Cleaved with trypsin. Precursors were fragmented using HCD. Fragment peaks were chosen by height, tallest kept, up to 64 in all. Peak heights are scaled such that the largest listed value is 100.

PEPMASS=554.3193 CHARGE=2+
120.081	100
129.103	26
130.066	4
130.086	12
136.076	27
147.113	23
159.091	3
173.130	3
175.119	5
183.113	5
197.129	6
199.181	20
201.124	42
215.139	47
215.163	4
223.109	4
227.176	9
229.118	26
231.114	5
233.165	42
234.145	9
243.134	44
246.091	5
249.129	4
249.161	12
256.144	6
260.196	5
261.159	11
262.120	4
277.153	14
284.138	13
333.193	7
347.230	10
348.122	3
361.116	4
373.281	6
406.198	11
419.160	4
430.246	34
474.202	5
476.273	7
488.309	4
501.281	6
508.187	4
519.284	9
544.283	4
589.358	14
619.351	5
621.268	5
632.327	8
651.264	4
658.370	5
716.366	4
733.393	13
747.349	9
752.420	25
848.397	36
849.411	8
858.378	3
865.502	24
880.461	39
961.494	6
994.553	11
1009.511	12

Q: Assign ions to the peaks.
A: 147.113 = y_1+, 234.145 = y_2+, 347.230 = y_3+, 476.273 = y_4+, 589.358 = y_5+, 752.420 = y_6+, 865.502 = y_7+, 994.553 = y_8+, 243.134 = b_2+, 519.284 = b_4+, 129.103 = y_1-H2O+, 130.086 = y_1-NH3+, 215.139 = a_2+, 406.198 = int. EIY, 136.076 = imm(Y)

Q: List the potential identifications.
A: LEIYLELSK (0.99)
Looks chimeric with: VEFNMDLIK, charge 2, m/z 554.79; its peaks: 229.118 = b_2+, 260.196 = y_2+, 373.281 = y_3+, 488.309 = y_4+, 619.351 = y_5+, 621.268 = b_5+, 733.393 = y_6+, 880.461 = y_7+, 1009.511 = y_8+